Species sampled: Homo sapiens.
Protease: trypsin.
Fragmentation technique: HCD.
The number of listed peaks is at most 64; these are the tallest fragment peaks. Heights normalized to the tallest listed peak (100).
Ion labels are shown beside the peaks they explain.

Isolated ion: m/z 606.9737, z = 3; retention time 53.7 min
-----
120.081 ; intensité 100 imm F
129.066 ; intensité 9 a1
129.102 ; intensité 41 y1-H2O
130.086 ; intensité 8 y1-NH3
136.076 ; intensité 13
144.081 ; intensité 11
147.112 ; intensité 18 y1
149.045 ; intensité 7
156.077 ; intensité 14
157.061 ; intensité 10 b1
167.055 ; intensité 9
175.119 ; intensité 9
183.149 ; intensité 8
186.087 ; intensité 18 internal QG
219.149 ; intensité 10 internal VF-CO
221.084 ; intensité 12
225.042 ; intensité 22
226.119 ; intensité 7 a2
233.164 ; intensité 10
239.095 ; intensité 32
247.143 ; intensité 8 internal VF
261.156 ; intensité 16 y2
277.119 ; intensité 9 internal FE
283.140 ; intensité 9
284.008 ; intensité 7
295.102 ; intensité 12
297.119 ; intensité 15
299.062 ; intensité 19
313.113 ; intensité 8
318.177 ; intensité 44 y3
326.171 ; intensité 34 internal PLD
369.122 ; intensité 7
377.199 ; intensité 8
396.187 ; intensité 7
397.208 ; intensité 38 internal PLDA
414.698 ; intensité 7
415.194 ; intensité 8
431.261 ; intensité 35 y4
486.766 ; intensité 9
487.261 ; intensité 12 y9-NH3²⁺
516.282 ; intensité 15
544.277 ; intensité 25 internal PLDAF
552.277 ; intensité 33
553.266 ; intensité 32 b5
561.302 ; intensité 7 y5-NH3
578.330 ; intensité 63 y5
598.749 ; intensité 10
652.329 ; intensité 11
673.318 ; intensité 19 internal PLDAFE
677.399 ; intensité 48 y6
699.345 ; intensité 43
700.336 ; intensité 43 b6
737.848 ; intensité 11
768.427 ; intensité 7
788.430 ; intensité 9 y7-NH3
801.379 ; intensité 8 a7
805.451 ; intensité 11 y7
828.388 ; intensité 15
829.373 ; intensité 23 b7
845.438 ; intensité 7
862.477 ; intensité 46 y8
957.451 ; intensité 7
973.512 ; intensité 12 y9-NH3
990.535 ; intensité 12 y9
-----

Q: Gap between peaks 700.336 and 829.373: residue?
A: The match is glutamate (E): gap 129.037, residue mass 129.043.

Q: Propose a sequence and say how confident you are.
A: [+42.0106]-NPLDAFEQGQVFLGNK
How sure: confident, 99%

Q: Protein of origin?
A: Arf-GAP with dual PH domain-containing protein 2 (ADAP2, Q9NPF8), residues 292 to 307.

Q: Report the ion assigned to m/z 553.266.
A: mz=553.266; ion=b5; description=the first 5 residues (NPLDA), charge 1+

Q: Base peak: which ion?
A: At m/z 120.081 the ion is imm F, which denotes the immonium ion of phenylalanine.